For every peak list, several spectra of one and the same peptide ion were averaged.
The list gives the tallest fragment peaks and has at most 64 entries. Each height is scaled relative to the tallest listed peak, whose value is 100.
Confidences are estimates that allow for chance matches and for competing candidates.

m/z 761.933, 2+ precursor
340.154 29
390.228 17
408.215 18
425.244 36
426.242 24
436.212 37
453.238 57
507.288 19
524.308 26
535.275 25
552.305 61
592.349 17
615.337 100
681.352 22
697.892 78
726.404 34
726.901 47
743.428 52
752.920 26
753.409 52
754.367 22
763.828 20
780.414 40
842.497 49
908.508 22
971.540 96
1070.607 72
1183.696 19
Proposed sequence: AGPNLVEVKPQGVSK [99%]
Monoisotopic mass: 1521.8515 Da; Cleavages seen: 9 of 14; Order taken from the database: P3-N4, P10-Q11, G12-K15
Peaks accounted for: y4 (390.228); y6 +PQ (615.337); y7 +K (743.428); y8 +V (842.497); y9 +E (971.540); y10 +V (1070.607); y11 +L (1183.696); y11^2+ (592.349); y13^2+ +PN (697.892); y14^2+ +G (726.404); b4 (340.154); b5 +L (453.238); b6 +V (552.305); b7 +E (681.352); b8 +V (780.414); b9 +K (908.508); b5-NH3 (436.212); b6-NH3 (535.275); a5 (425.244); a6 (524.308); prec-H2O^2+ (752.920); prec-NH3^2+ (753.409); y14^2+ isotope (726.901)

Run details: The sample comes from Zea mays. How were the ions fragmented? By CID.